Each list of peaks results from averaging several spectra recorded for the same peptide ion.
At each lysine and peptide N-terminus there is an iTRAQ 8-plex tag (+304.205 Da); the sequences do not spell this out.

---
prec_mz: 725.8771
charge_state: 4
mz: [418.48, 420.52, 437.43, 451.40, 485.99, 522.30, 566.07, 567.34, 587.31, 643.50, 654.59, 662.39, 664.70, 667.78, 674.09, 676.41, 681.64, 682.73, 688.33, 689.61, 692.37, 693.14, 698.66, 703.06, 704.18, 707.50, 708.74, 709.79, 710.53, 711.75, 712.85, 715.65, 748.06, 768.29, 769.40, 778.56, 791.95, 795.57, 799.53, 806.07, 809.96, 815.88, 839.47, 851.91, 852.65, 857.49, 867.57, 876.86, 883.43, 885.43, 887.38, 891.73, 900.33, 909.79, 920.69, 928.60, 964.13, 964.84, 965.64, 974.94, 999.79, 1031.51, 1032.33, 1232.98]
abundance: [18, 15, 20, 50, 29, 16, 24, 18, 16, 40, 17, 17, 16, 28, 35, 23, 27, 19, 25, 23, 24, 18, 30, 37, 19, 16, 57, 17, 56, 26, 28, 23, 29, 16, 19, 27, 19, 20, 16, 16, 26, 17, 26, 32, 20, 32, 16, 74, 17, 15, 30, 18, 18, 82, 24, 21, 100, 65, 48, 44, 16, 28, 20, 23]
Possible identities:
- ILTGLTDSQLENLDMIEGSEYVR [0.90]
PTMs: only the fixed ones
Molecular formula: C118[13C]7H206N31[15N]O44S
Intensity explained: 22%
Species: Arabidopsis thaliana
Residues the ladder does not order: L2-G4, L5-T6, D7-N12, G18-E20, Y21-R23
Peak assignments: y3 (437.43), y6 (710.53), y7 (839.47), y17^2 (999.79), b1 (418.48), b4 (689.61), b12^2 (795.57), b13^2 (851.91), b14^2 (909.79), b15^2 (974.94), b16^2 (1031.51), y6-18 (692.37)

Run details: The biological source of the sample is Arabidopsis thaliana. Fragmentation mode: CID. Expect fragment mass errors of up to 0.5 m/z.